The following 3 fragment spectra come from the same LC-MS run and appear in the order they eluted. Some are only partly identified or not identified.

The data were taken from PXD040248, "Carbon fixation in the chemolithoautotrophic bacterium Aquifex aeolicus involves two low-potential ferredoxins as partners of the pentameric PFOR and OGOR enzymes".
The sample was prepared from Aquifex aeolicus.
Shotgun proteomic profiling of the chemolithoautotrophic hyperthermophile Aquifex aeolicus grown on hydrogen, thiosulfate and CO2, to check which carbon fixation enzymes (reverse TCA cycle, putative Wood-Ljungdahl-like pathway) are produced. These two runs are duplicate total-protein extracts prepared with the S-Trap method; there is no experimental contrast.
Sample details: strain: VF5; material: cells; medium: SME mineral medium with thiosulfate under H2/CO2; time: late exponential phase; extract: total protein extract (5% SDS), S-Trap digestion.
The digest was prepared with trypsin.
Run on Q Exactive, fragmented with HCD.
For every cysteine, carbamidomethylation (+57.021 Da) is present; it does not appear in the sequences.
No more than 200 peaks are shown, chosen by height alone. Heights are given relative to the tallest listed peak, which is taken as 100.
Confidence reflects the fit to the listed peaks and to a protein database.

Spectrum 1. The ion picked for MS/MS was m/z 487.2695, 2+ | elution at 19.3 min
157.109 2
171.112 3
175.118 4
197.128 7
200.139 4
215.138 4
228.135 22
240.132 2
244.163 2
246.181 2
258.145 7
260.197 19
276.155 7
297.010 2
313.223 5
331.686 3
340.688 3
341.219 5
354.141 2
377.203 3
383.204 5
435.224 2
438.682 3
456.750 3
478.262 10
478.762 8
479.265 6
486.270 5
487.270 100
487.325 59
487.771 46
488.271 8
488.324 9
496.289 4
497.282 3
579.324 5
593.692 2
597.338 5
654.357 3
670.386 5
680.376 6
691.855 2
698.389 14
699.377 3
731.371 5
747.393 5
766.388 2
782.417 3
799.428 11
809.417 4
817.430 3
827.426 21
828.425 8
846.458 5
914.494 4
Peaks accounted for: prec^2 = 487.270 | prec^2 13C = 487.771 | b7 = 827.426 | b6 = 698.389 | y7-H2O = 799.428 | prec-H2O^2 = 478.262 | b7 13C = 828.425 | prec^2 13C2 = 488.271 | prec-H2O^2 13C = 478.762 | y2 = 276.155 | int LT-H2O = 197.128 | y2-H2O = 258.145 | prec-H2O^2 13C2 = 479.265 | b6-H2O = 680.376 | b5-H2O = 579.324 | b5 = 597.338 | b3 = 383.204 | a6 = 670.386 | b7-H2O = 809.417 | b4 = 496.289 | int LT = 215.138 | y7 = 817.430 | y3 = 377.203 | b6-H2O^2 = 340.688 | b4-NH3^2 = 240.132
Best candidate: RPELTTEK [99%]
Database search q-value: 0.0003
Protein's organism: Aquifex aeolicus
Order not fixed by the main ion series: P2-E3

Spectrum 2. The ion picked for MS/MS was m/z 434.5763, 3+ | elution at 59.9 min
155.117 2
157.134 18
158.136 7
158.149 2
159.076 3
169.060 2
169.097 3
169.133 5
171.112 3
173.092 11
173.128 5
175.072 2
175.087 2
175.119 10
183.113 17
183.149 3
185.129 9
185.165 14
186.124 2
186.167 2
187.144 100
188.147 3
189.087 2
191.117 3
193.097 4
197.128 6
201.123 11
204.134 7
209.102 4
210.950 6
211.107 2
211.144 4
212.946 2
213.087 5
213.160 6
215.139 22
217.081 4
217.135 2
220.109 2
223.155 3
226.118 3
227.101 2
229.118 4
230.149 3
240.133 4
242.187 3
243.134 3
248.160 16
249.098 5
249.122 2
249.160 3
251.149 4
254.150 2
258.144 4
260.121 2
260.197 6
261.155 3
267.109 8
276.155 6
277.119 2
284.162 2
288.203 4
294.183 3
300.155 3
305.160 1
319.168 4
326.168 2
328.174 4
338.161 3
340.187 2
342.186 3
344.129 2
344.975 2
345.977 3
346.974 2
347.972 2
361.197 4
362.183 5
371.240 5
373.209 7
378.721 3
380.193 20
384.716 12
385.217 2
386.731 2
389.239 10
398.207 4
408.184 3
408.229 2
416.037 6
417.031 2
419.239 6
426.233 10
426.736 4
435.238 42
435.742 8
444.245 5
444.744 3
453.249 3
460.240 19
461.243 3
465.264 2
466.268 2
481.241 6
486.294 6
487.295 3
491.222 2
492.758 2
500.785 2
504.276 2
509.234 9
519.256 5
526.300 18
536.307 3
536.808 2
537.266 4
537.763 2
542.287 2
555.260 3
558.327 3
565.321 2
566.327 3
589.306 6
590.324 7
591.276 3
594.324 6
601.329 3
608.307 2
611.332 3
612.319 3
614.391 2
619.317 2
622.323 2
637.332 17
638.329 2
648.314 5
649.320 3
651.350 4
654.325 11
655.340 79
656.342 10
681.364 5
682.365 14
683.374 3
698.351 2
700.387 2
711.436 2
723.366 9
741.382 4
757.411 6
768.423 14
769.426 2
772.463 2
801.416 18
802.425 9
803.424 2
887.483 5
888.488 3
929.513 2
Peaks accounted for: y4 = 460.240 | y7 = 801.416 | y2 = 248.160 | b2 = 173.092 | y7 13C = 802.425 | b4 = 373.209 | y2-H2O = 230.149 | y4 13C = 461.243 | y5 = 591.276 | y7 13C2 = 803.424 | y10^2 = 565.321 | y8^2 = 465.264 | y8 = 929.513 | b7 = 711.436 | b3 = 260.121
Best candidate: TASIKPIMPDTK [70%]

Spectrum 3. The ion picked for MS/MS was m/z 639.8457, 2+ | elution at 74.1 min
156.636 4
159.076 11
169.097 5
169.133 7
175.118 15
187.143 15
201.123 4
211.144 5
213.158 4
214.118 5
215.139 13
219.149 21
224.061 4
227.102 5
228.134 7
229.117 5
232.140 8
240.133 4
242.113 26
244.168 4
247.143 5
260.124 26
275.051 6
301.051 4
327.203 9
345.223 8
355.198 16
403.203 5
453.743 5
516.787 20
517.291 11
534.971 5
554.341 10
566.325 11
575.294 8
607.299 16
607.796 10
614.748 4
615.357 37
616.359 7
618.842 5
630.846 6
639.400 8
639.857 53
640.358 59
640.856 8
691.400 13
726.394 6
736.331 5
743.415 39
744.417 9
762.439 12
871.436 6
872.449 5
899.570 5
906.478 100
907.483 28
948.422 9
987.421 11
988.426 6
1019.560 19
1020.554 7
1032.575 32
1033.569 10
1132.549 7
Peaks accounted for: y8 = 906.478 | y7 = 743.415 | y6 = 615.357 | y8 13C = 907.483 | b3-H2O = 242.113 | b3 = 260.124 | y9 = 1019.560 | b4-H2O = 355.198 | y1 = 175.118 | int TI-CO = 187.143 | int TI = 215.139 | b2 = 159.076 | y7 13C = 744.417 | int NVI = 327.203 | y2 = 232.140 | y3 = 345.223 | y6 13C = 616.359 | y7-NH3 = 726.394 | int NV = 214.118 | y8^2 = 453.743 | int VI = 213.158
Best candidate: SATIYQGNVIGR [99%]
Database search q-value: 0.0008
Protein's organism: Aquifex aeolicus
Order not fixed by the main ion series: S1-A2, G7-V9